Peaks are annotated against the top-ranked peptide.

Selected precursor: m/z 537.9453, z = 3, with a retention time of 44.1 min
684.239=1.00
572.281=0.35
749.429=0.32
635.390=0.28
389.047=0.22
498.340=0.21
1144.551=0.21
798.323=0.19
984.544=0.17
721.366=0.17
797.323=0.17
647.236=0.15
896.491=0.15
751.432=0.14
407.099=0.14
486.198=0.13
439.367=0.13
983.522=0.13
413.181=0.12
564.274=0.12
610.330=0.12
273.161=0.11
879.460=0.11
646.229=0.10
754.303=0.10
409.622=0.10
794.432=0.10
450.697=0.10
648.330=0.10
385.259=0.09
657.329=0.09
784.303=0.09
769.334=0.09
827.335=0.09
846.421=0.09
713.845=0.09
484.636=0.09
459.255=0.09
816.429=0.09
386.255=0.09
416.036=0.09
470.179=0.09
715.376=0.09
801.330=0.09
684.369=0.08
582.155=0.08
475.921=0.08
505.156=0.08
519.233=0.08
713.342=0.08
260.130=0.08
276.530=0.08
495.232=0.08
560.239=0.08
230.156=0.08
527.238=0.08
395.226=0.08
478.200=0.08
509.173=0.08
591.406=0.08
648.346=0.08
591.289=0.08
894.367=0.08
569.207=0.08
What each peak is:
m/z 385.259: y3+
m/z 498.340: y4+
m/z 572.281: y9++
m/z 635.390: y5+
m/z 648.330: y11-H2O++
m/z 657.329: y11++
m/z 721.366: y12++
m/z 749.429: y6+
m/z 879.460: y7-NH3+
m/z 896.491: y7+
m/z 983.522: y8+
Peptide: LGQGLC[Carbamidomethyl]SFNHLLPR
Assignment confidence: 90%
Other possibilities: none found
Calculated monoisotopic mass: 1610.8351 Da; Mass error: -13.0 ppm; Explained intensity: 24%; Cleavages seen: 9 of 13; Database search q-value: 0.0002; Observed mass: 1610.814 Da; Order not fixed by the main ion series: L1-G2, G4-L5, L12-R14

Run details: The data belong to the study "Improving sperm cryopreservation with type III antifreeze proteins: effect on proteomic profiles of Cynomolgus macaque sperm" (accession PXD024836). Conditions of this sample: organism: Macaca fascicularis; material: sperm. Protein cleavage by trypsin. Analysis was carried out on timsTOF Pro.